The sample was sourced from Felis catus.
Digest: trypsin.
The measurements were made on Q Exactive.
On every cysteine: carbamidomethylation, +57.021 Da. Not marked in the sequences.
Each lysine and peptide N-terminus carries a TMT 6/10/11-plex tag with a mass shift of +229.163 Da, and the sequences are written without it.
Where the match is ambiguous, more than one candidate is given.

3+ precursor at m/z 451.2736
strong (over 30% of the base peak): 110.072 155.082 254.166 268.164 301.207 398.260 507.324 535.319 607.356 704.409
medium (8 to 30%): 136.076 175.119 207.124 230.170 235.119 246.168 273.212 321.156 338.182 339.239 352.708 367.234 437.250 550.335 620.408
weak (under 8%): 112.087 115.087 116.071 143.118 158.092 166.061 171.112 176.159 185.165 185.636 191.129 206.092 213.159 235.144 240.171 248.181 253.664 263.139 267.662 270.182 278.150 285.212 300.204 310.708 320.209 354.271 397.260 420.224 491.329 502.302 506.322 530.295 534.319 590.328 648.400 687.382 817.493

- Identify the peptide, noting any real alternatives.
  APHIPGLVYR, probability 99%

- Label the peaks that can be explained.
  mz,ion
110.07,H immonium
112.09,R-NH3 immonium
136.08,Y immonium
143.12,int GL-CO
155.08,int PG
158.09,y1-NH3
171.11,int GL
175.12,y1
185.17,int LV-CO
207.12,int PH-CO
213.16,int LV
230.17,whole tag
235.12,int PH
235.14,int VY-CO
263.14,int VY
268.16,b3 2+
270.18,int GLV
273.21,a1
301.21,b1
321.16,y2-NH3
338.18,y2
352.71,y6 2+
367.23,int PGLV
398.26,b2
420.22,y3-NH3
437.25,y3
507.32,a3
530.30,int PGLVY
535.32,b3
550.34,y4
590.33,y5-NH3
607.36,y5
620.41,a4
648.40,b4
687.38,y6-NH3
704.41,y6
817.49,y7